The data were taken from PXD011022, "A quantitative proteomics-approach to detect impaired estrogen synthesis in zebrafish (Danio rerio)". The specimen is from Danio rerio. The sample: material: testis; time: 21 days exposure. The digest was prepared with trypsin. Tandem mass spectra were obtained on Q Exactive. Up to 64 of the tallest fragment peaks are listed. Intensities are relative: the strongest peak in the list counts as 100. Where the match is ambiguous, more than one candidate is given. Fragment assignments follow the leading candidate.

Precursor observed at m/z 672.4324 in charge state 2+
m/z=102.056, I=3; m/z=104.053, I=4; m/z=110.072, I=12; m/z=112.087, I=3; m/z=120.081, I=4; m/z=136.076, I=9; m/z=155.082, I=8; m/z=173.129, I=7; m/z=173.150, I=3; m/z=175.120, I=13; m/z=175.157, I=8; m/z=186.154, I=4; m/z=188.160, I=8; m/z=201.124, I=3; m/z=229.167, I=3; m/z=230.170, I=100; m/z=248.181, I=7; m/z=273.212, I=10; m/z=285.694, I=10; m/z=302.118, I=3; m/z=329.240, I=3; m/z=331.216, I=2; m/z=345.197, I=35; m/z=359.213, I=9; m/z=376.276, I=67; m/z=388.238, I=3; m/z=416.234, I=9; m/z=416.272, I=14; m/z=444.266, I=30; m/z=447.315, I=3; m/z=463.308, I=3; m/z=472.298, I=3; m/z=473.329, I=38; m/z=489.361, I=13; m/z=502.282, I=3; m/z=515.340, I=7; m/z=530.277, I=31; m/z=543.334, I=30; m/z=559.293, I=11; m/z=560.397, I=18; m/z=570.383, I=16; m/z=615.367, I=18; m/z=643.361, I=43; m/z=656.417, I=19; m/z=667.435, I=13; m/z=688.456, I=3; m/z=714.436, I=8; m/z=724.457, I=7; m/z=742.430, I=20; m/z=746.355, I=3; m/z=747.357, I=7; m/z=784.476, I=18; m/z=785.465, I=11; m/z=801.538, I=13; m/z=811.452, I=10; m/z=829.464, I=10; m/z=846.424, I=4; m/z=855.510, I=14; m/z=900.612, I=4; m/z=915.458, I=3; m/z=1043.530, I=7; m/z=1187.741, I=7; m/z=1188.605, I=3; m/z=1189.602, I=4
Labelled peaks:
y1 376.276
y2 489.361
y3 560.397
y4 688.456
y5 801.538
y6 900.612
b1 345.197
b2 444.266
b3 543.334
b4 656.417
b5 784.476
b6 855.510
a2 416.272
a3 515.340
intact tag 230.170
Proposed sequence: (+229.16)-DVVLQAIK(+229.16)
Conf.: 0.99
Precursor mass error: -6.5 ppm; Intensity explained: 47%; Backbone bonds with an ion: 7 of 7; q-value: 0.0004; From protein: Myg1 exonuclease (myg1, A0A140LG01); Residues: 253-260; Organism: Danio rerio; Order not fixed by the main ion series: none